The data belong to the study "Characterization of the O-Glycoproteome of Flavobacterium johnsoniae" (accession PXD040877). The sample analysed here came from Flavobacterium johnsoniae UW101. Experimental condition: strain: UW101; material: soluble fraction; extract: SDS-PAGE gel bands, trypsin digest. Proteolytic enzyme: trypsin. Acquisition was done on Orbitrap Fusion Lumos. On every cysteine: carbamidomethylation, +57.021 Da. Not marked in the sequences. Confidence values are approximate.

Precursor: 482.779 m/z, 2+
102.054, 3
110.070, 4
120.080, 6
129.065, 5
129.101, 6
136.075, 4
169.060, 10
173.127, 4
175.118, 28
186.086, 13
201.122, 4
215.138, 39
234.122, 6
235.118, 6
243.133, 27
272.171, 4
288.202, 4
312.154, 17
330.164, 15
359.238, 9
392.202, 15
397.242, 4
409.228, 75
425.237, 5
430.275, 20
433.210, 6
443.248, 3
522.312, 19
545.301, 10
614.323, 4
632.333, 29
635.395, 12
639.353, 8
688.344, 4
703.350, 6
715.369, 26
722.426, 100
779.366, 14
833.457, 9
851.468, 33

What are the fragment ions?
y1 +R 175.118, y3 +PH 409.228, y4 +I 522.312, y5 +L 635.395, y6 +S 722.426, y7 +E 851.468, b2 +IE 243.133, b3 +S 330.164, b4 +L 443.248, y3-NH3 392.202, y7-H2O 833.457, b3-H2O 312.154, b4-H2O 425.237, a2 215.138, int. SL-CO 173.127, int. SL 201.122, int. PH 235.118, immonium E 102.054, immonium H 110.070

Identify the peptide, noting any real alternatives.
1. IESLIPHR 99%

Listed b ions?
b2, b3 and b4.

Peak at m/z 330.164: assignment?
The identity of the m/z 330.164 peak is b3: the first 3 residues (IES), charge 1+.

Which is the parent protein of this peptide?
Beta-hydroxyacyl-(Acyl-carrier-protein) dehydratase, FabA/FabZ (Fjoh_4689, A5FAT7), residues 5 to 12.